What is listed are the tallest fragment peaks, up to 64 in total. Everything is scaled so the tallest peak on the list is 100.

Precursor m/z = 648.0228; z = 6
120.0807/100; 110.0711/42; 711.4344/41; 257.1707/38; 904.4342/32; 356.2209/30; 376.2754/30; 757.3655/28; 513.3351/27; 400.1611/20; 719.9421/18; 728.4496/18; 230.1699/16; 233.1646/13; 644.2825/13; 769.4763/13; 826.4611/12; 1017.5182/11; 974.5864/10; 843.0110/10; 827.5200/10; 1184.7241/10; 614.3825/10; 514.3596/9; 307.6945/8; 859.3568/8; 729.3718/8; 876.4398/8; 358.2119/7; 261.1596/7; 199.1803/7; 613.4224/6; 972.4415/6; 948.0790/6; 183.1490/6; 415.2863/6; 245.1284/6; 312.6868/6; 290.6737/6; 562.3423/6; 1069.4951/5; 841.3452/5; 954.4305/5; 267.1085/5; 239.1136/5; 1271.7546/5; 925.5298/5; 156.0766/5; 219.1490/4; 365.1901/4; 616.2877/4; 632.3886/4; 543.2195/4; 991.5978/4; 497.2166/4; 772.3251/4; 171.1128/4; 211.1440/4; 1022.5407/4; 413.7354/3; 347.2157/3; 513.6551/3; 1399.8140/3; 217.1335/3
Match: FDHPFLFIIFEEHTQSPIFVGK[TMT6plex]VVDPTHK[TMT6plex]
Posterior probability: 0.50
Alternatives: FDHPFLFIIFEEHTQSPLFVGK[TMT6plex]VVDPTHK[TMT6plex] [0.50]
Observed mass: 3882.093 Da
Fragment ions (first sequence):
120.0807/100 = F immonium; 110.0711/42 = H immonium; 711.4344/41 = y_4; 257.1707/38 = y_2 2+; 904.4342/32 = b_7; 356.2209/30 = y_4 2+; 376.2754/30 = y_1; 757.3655/28 = b_6; 513.3351/27 = y_2; 400.1611/20 = b_3; 719.9421/18 = y_9 2+; 728.4496/18 = none; 230.1699/16 = intact tag; 233.1646/13 = internal FL-CO; 644.2825/13 = b_5; 769.4763/13 = y_10 2+; 826.4611/12 = y_5; 1017.5182/11 = b_8; 974.5864/10 = none; 843.0110/10 = y_11 2+; 827.5200/10 = none; 1184.7241/10 = none; 614.3825/10 = y_3; 514.3596/9 = none; 307.6945/8 = y_3 2+; 859.3568/8 = none; 729.3718/8 = a_6; 876.4398/8 = a_7; 358.2119/7 = internal PFL; 261.1596/7 = internal FL; 199.1803/7 = none; 613.4224/6 = internal VGK[TMT6plex]V; 972.4415/6 = none; 948.0790/6 = y_13 2+; 183.1490/6 = internal PI-CO; 415.2863/6 = internal GK[TMT6plex]; 245.1284/6 = internal PF; 312.6868/6 = none; 290.6737/6 = none; 562.3423/6 = y_11 3+; 1069.4951/5 = none; 841.3452/5 = none; 954.4305/5 = none; 267.1085/5 = internal EH; 239.1136/5 = internal HT; 1271.7546/5 = none; 925.5298/5 = y_6; 156.0766/5 = none; 219.1490/4 = none; 365.1901/4 = none; 616.2877/4 = a_5; 632.3886/4 = y_13 3+; 543.2195/4 = internal FEEH; 991.5978/4 = y_14 2+; 497.2166/4 = b_4; 772.3251/4 = none; 171.1128/4 = none; 211.1440/4 = internal PI; 1022.5407/4 = none; 413.7354/3 = y_5 2+; 347.2157/3 = y_4-H2O 2+; 513.6551/3 = none; 1399.8140/3 = none; 217.1335/3 = internal PF-CO

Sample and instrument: The analysed material came from Mus musculus. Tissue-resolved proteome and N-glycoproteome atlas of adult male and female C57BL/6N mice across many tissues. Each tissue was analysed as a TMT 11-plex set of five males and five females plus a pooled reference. Recorded for this sample: strain: C57BL/6N; sex: male and female mixed in TMT set. The digest was prepared with trypsin. Mass spectrometer: Orbitrap Exploris 240. Fragmentation method: HCD.